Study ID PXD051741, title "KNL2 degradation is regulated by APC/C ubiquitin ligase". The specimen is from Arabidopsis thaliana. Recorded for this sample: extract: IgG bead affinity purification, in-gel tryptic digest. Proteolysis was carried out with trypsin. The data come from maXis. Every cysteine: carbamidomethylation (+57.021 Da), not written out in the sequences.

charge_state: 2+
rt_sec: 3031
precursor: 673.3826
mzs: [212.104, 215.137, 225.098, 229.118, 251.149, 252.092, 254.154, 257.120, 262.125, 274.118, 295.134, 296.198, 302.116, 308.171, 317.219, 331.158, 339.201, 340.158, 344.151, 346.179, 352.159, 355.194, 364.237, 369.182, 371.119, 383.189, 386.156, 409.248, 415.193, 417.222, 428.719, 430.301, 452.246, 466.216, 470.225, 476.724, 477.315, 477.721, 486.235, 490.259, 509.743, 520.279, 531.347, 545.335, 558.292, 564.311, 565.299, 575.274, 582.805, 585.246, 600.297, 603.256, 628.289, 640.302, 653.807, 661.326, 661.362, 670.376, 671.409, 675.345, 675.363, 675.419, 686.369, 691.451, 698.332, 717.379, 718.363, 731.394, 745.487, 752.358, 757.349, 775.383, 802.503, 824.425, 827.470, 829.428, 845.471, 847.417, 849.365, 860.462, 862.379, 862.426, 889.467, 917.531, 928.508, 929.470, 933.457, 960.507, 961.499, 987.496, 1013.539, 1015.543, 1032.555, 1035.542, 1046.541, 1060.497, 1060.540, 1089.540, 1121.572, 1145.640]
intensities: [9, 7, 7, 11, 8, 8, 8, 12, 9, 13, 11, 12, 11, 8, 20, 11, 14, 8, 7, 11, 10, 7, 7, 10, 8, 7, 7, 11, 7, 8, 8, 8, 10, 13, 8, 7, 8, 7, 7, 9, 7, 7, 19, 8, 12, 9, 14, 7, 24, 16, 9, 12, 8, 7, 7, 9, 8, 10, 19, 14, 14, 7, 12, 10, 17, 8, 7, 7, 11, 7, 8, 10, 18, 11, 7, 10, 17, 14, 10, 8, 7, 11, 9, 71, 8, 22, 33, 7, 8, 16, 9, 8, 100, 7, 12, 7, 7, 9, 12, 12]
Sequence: LSIDN(+0.98)GTLTIVAK - 99%
Modified residues: deamidation on N5
Monoisotopic mass: 1344.7500 Da
Explained intensity: 23%
Backbone bonds with an ion: 8 of 12
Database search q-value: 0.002
Peaks accounted for:
m/z 296.198: b3-H2O
m/z 317.219: y3
m/z 364.237: y7-H2O++
m/z 430.301: y4
m/z 531.347: y5
m/z 745.487: y7
m/z 802.503: y8
m/z 917.531: y9
m/z 1032.555: y10
m/z 1145.640: y11